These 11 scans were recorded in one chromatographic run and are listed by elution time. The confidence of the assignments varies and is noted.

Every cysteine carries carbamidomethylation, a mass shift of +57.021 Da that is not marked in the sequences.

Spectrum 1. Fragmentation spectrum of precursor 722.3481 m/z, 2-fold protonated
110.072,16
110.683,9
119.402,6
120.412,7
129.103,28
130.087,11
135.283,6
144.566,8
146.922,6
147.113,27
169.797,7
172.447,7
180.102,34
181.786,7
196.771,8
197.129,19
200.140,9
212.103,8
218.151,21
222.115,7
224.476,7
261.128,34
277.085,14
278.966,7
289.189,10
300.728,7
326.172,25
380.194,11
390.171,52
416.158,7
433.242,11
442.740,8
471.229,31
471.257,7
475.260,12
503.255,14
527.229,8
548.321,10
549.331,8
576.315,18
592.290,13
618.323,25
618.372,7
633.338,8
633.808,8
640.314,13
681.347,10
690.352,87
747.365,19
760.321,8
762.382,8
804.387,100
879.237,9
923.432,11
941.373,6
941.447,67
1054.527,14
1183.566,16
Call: LM(ox)ELHGEGGAGSAAK - near certain, 99%
Theoretical neutral mass: 1442.6824 Da
Matched intensity: 77%
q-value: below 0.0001
Order not shown by the fragments: L1-M2, G8-A10, G11-S12
Annotation:
m/z 147.113: y1
m/z 218.151: y2
m/z 289.189: y3
m/z 433.242: y5
m/z 618.323: y8
m/z 747.365: y9
m/z 804.387: y10
m/z 941.447: y11
m/z 471.229: y11++
m/z 1054.527: y12
m/z 1183.566: y13
m/z 592.290: y13++
m/z 261.128: b2
m/z 390.171: b3
m/z 503.255: b4
m/z 640.314: b5
m/z 129.103: y1-H2O
m/z 130.087: y1-NH3
m/z 200.140: y2-H2O
m/z 923.432: y11-H2O
m/z 197.129: b2-CH4SO
m/z 326.172: b3-CH4SO
m/z 576.315: b5-CH4SO
m/z 633.338: b6-CH4SO
m/z 762.382: b7-CH4SO
m/z 475.260: a4
m/z 690.352: p-CH4SO++
m/z 277.085: int. M(ox)E
m/z 380.194: int. ELH
m/z 527.229: int. M(ox)ELH
m/z 110.072: H immonium

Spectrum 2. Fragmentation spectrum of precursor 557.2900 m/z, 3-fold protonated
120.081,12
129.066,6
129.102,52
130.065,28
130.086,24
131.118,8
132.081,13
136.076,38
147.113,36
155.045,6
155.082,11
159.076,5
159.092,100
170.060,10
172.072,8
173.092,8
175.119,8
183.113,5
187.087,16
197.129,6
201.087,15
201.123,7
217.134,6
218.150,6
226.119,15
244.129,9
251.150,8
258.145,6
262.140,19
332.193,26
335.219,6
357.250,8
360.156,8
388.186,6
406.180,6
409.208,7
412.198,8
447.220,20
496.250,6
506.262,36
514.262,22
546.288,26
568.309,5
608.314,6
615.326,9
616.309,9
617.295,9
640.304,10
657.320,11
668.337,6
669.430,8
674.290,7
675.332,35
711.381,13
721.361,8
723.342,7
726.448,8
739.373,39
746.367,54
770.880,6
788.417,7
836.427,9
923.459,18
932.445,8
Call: IQRPPEDSIQPFDK - very likely, 90%
Theoretical neutral mass: 1668.8471 Da
Matched intensity: 26%
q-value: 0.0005
Order not shown by the fragments: I1-D7, I9-Q10
Annotation:
m/z 147.113: y1
m/z 262.140: y2
m/z 409.208: y3
m/z 506.262: y4
m/z 836.427: b7
m/z 923.459: b8
m/z 129.102: y1-H2O
m/z 130.086: y1-NH3
m/z 244.129: y2-H2O
m/z 616.309: y5-H2O
m/z 617.295: y5-NH3
m/z 932.445: y8-NH3
m/z 360.156: int. PFD
m/z 120.081: F immonium
Likely interfering peptide: GNDKVPGAWAEVDGQK, charge 3, m/z 557.61; its peaks: b2 172.072, y3 332.193, y4 447.220, b5 514.262, y5 546.288, b7 668.337, y6 675.332, b8 739.373, y7 746.367

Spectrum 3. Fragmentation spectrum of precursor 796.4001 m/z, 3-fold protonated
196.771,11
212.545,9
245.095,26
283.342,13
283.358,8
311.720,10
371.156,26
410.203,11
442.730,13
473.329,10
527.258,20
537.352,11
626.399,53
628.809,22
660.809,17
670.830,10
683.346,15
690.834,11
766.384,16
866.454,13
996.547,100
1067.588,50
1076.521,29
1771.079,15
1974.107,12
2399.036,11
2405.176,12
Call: RVVISAPSADAPM(ox)FVM(ox)GVNHEK - very likely, 90%
Theoretical neutral mass: 2386.1773 Da
Matched intensity: 70%
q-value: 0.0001
Order not shown by the fragments: R1-A6, P7-D10, P12-M13, F14-M16, G17-V18, N19-K22
Annotation:
m/z 527.258: y4
m/z 683.346: y6
m/z 1076.521: y9
m/z 660.809: y11++
m/z 626.399: b6
m/z 996.547: b10
m/z 1067.588: b11
m/z 766.384: y7-CH4SO
m/z 628.809: y11-CH4SO++
m/z 537.352: b5-H2O
m/z 245.095: int. PM(ox)
m/z 371.156: int. PSAD

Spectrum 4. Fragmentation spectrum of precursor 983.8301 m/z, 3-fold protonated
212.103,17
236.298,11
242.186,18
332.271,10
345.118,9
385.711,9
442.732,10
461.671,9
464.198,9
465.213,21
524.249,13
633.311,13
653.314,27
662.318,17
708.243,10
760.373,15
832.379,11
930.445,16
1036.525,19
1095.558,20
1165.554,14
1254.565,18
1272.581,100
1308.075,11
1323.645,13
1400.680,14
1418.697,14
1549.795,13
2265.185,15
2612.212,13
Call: ALSDHHVYLEGTLLKPNMVTAGHSCAK - very likely, 90%
Theoretical neutral mass: 2948.4637 Da
Matched intensity: 73%
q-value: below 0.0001
Order not shown by the fragments: A1-H5, H6-V7, Y8-L9, G11-T12, P16-M18, V19-H23, S24-K27
Annotation:
m/z 465.213: y4
m/z 930.445: y9
m/z 1272.581: y12
m/z 1400.680: y13
m/z 1095.558: y20++
m/z 524.249: b5
m/z 760.373: b7
m/z 1036.525: b9
m/z 1165.554: b10
m/z 1323.645: b12
m/z 662.318: b12++
m/z 1549.795: b14
m/z 1254.565: y12-H2O
m/z 653.314: b12-H2O++
m/z 1418.697: b13-H2O
m/z 212.103: int. PN
m/z 242.186: int. LK

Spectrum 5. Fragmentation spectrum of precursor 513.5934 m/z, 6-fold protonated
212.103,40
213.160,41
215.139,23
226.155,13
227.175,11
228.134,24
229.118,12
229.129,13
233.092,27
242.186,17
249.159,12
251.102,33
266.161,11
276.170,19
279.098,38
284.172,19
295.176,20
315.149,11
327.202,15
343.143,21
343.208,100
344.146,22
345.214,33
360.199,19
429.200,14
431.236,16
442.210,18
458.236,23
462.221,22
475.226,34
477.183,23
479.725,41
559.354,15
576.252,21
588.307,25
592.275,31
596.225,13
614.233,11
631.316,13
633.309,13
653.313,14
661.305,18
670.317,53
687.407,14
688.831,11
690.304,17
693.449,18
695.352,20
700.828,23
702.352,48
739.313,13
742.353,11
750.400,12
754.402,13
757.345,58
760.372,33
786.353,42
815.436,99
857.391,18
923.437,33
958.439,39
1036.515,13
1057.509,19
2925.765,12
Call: ALSDHHVYLEGTLLKPNMVTAGHSCPTK - very likely, 90%
Theoretical neutral mass: 3075.5270 Da
Matched intensity: 29%
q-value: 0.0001
Order not shown by the fragments: A1-H6, E10-M18, G22-H23, S24-C25, P26-K28
Annotation:
m/z 345.214: y3
m/z 592.275: y5
m/z 786.353: y7
m/z 857.391: y8
m/z 429.200: y8++
m/z 958.439: y9
m/z 479.725: y9++
m/z 1057.509: y10
m/z 661.305: b6
m/z 760.372: b7
m/z 923.437: b8
m/z 462.221: b8++
m/z 1036.515: b9
m/z 327.202: y3-H2O
m/z 653.313: b12-H2O++
m/z 633.309: a6
m/z 343.143: int. PNM
m/z 442.210: int. PNMV
m/z 477.183: int. SDHH

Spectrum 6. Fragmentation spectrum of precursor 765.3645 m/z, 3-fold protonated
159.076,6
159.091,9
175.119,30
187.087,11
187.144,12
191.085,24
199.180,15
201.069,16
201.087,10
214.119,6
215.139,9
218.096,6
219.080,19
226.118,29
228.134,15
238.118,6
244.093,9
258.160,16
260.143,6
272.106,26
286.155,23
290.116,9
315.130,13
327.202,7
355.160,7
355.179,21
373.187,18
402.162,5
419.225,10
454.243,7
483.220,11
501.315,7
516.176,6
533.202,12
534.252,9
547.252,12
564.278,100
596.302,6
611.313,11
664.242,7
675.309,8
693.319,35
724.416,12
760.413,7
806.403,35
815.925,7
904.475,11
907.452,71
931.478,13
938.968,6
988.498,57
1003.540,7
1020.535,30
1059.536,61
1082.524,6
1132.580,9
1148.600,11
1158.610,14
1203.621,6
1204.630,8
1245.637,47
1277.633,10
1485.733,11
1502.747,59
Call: MSAENMKPQEQLTLEPYER - near certain, 99%
Theoretical neutral mass: 2293.0719 Da
Matched intensity: 59%
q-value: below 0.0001
Order not shown by the fragments: M1-S2, E4-N5, P8-Q9, P16-E18
Annotation:
m/z 175.119: y1
m/z 564.278: y4
m/z 693.319: y5
m/z 806.403: y6
m/z 907.452: y7
m/z 1020.535: y8
m/z 1148.600: y9
m/z 1277.633: y10
m/z 1502.747: y12
m/z 815.925: y13++
m/z 219.080: b2
m/z 290.116: b3
m/z 533.202: b5
m/z 664.242: b6
m/z 547.252: y4-NH3
m/z 675.309: y5-H2O
m/z 1485.733: y12-NH3
m/z 201.069: b2-H2O
m/z 272.106: b3-H2O
m/z 516.176: b5-NH3
m/z 191.085: a2
m/z 159.076: int. SA
m/z 187.144: int. LT-CO
m/z 201.087: int. AE
m/z 215.139: int. LT
m/z 226.118: int. PQ
m/z 244.093: int. EN
m/z 260.143: int. MK
m/z 315.130: int. AEN
m/z 355.160: int. PQE
m/z 402.162: int. SAEN
m/z 483.220: int. PQEQ
m/z 596.302: int. PQEQL

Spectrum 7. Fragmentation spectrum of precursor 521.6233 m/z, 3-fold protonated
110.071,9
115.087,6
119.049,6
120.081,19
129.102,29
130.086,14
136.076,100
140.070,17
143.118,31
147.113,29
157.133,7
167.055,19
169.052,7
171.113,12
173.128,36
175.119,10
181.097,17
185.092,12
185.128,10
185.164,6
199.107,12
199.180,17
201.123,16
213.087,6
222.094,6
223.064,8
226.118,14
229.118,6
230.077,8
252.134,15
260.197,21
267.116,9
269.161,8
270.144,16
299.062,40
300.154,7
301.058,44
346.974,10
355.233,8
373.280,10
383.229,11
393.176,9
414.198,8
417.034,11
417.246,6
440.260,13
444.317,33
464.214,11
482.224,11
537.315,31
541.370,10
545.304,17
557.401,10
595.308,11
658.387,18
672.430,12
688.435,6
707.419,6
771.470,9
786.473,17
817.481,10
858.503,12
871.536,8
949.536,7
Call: SIGVSNFSILQLER - near certain, 98%
Theoretical neutral mass: 1561.8464 Da
Matched intensity: 16%
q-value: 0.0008
Order not shown by the fragments: S1-I2, G3-F7, L12-E13
Annotation:
m/z 175.119: y1
m/z 417.246: y3
m/z 545.304: y4
m/z 658.387: y5
m/z 771.470: y6
m/z 858.503: y7
m/z 201.123: b2
m/z 595.308: y10-NH3++
m/z 173.128: a2
m/z 120.081: F immonium
Likely interfering peptide: ETPTALYNDIALLK, charge 3, m/z 521.29; its peaks: y1 147.113, y2 260.197, y3 373.280, y4 444.317, y5 557.401, y6 672.430, y7 786.473, y8 949.536

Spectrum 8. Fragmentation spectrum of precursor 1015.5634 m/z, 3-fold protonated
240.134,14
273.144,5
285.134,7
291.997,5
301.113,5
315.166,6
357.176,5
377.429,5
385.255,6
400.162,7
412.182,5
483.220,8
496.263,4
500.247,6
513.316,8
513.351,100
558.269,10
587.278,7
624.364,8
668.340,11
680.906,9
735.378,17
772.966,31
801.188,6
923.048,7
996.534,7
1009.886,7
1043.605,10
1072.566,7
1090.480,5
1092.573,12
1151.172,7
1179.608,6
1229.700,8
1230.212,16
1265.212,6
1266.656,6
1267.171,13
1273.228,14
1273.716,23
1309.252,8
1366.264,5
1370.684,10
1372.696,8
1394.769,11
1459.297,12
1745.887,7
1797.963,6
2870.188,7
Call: KEGNASGTTLLEALDAILPPARPTDKPLR - very likely, 90%
Theoretical neutral mass: 3043.6666 Da
Matched intensity: 56%
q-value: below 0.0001
Order not shown by the fragments: K1-G3, N4-A5, G7-L10, E12-D15, A16-I17, A21-D25, P27-R29
Annotation:
m/z 385.255: y3
m/z 513.351: y4
m/z 624.364: y11++
m/z 680.906: y12++
m/z 772.966: y14++
m/z 1043.605: y19++
m/z 1229.700: y23++
m/z 1273.228: y24++
m/z 315.166: b3
m/z 500.247: b5
m/z 587.278: b6
m/z 1072.566: b11
m/z 1797.963: b18
m/z 996.534: b20++
m/z 1266.656: b25++
m/z 240.134: b2-H2O
m/z 412.182: b4-NH3
m/z 483.220: b5-NH3
m/z 285.134: b6-H2O++
m/z 1009.886: p-NH3+++
m/z 301.113: int. EGN
m/z 1230.212: y23++ M+1

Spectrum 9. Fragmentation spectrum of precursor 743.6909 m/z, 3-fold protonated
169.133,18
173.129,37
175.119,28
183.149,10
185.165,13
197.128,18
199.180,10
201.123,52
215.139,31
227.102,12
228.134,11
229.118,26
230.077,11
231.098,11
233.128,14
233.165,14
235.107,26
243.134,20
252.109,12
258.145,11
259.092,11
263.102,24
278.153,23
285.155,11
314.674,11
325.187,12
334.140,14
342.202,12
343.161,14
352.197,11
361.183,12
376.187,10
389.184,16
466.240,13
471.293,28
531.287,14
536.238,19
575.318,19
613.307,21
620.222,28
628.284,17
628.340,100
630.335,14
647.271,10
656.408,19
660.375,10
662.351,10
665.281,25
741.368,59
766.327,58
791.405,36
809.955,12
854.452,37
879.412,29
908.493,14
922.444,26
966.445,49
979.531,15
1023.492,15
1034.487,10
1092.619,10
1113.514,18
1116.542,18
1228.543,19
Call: ITHNFQIFDFSLTEEEMK - near certain, 99%
Theoretical neutral mass: 2228.0460 Da
Matched intensity: 36%
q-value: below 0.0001
Order not shown by the fragments: I1-T2, M17-K18
Annotation:
m/z 278.153: y2
m/z 536.238: y4
m/z 665.281: y5
m/z 766.327: y6
m/z 879.412: y7
m/z 966.445: y8
m/z 1113.514: y9
m/z 1228.543: y10
m/z 215.139: b2
m/z 352.197: b3
m/z 466.240: b4
m/z 613.307: b5
m/z 741.368: b6
m/z 854.452: b7
m/z 1116.542: b9
m/z 389.184: y3-H2O
m/z 647.271: y5-H2O
m/z 197.128: b2-H2O
m/z 376.187: int. IFD

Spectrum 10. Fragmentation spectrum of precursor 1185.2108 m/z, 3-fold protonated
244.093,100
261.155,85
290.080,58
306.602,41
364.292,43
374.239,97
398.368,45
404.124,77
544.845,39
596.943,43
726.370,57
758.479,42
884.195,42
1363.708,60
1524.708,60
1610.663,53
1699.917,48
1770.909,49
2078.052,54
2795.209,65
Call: NECESCDCLQGFQLIHSLGGGTGSGMGTLIINK - toss-up, 60%
Annotation:
m/z 261.155: y2
m/z 374.239: y3
m/z 758.479: y7
m/z 244.093: b2
m/z 404.124: b3

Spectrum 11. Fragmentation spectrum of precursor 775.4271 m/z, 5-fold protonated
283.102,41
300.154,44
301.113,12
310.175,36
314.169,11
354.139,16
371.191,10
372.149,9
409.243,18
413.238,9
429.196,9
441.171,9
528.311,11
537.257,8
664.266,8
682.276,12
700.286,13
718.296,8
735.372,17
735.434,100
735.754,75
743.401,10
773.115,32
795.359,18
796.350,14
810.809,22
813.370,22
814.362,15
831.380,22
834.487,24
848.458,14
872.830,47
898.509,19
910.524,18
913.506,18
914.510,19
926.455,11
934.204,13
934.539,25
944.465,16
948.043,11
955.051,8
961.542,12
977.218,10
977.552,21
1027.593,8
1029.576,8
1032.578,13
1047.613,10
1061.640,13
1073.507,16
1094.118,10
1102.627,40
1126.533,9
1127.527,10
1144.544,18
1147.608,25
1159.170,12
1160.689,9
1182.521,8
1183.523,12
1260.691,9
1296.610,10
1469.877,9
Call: EGNASGTTLLEALDAILPPARPTDKPLRLPLQDVYK - very likely, 90%
Theoretical neutral mass: 3872.1048 Da
Matched intensity: 57%
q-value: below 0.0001
Order not shown by the fragments: E1-N3, S5-T8, P18-D24, K25-D33, Y35-K36
Annotation:
m/z 310.175: y2
m/z 409.243: y3
m/z 1469.877: y12
m/z 1102.627: y19++
m/z 1159.170: y20++
m/z 773.115: y20+++
m/z 810.809: y21+++
m/z 834.487: y22+++
m/z 872.830: y23+++
m/z 910.524: y24+++
m/z 934.204: y25+++
m/z 977.218: y26+++
m/z 301.113: b3
m/z 372.149: b4
m/z 718.296: b8
m/z 831.380: b9
m/z 944.465: b10
m/z 1073.507: b11
m/z 1144.544: b12
m/z 961.542: y16-NH3++
m/z 1094.118: y19-NH3++
m/z 283.102: b3-H2O
m/z 354.139: b4-H2O
m/z 441.171: b5-H2O
m/z 700.286: b8-H2O
m/z 813.370: b9-H2O
m/z 926.455: b10-H2O
m/z 1126.533: b12-H2O
m/z 1127.527: b12-NH3
m/z 300.154: int. ALD
m/z 314.169: int. LEA
m/z 371.191: int. ALDA
m/z 413.238: int. LDAI
m/z 429.196: int. EALD
m/z 934.539: y25+++ M+1
m/z 977.552: y26+++ M+1
Likely interfering peptide: DEGWLAEHMLILGITNPQGVK, charge 3, m/z 774.40; its peaks: y5 528.311, y7 743.401, y9 913.506, b10 1182.521

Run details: Sample source (organism): Dicentrarchus labrax. Sample details: material: liver; time: 85 days of feeding. Digestion protease: trypsin. Run on Q Exactive.